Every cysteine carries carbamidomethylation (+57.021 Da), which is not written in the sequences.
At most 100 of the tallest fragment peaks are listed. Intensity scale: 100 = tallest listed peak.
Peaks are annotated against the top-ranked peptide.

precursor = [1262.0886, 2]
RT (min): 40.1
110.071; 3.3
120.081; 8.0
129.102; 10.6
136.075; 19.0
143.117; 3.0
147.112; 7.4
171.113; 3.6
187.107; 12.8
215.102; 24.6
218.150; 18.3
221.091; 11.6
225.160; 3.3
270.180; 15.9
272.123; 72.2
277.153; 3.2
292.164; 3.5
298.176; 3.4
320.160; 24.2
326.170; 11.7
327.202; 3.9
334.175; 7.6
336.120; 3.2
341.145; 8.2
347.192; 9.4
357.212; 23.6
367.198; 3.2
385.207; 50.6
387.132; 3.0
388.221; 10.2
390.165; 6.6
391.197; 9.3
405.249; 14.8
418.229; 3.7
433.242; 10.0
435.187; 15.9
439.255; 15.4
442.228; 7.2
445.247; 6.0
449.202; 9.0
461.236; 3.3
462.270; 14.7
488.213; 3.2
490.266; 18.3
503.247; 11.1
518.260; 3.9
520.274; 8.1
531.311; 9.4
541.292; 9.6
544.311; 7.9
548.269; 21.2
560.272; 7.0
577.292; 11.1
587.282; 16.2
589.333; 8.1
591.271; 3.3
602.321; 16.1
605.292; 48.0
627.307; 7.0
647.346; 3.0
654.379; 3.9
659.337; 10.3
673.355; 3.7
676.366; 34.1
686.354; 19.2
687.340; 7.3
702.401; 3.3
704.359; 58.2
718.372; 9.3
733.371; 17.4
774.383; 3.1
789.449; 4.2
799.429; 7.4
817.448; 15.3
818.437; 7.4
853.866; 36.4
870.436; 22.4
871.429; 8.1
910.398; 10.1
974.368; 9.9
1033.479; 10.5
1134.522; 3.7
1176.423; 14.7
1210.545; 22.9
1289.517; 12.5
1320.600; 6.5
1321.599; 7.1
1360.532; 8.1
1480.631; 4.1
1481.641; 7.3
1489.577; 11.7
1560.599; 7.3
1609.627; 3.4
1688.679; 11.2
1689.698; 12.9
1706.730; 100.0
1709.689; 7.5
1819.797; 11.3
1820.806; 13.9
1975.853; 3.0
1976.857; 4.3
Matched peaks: 147.11 (y1 +K); 218.15 (y2 +A); 347.19 (y3 +E); 418.23 (y4 +A); 531.31 (y5 +L); 733.37 (y7 +SD); 870.44 (y8 +H); 1320.60 (y12); 1480.63 (y13 +C); 1706.73 (y15 +PE); 853.87 (y15^2); 1819.80 (y16 +I); 215.10 (b2 +DV); 272.12 (b3 +G); 385.21 (b4 +L); 548.27 (b5 +Y); 605.29 (b6 +G); 704.36 (b7 +V); 817.45 (b8 +I); 129.10 (y1-H2O); 1689.70 (y15-NH3); 367.20 (b4-H2O); 587.28 (b6-H2O); 686.35 (b7-H2O); 799.43 (b8-H2O); 187.11 (a2); 357.21 (a4); 520.27 (a5); 577.29 (a6); 676.37 (a7); 789.45 (a8); 143.12 (int GL-CO); 171.11 (int GL); 221.09 (int YG); 270.18 (int VGL); 277.15 (int LY); 320.16 (int YGV); 334.18 (int GLY); 387.13 (int PEC); 391.20 (int GLYG); 433.24 (int VGLY); 439.26 (int VIPE); 110.07 (H immonium); 136.08 (Y immonium); 1321.60 (y12 13C); 1481.64 (y13 13C); 1820.81 (y16 13C)
Proposed sequence: DVGLYGVIPECGETYHSDLAEAK
Probability: 99%
Formula: C110H167N27O39S | Monoisotopic mass: 2522.1635 Da | Organism: Homo sapiens | Precursor neutral mass: 2522.163 Da | Stretches of unproven order: D1-V2, P9-E10, G12-Y15, S17-D18

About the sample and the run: The analysed material came from Homo sapiens. Sample conditions: run type: fraction series; strain: HCCLM3; material: cells; health: hepatocellular carcinoma; method: Q Exactive, data-dependent LC-MS/MS. The spectra were recorded with HCD fragmentation.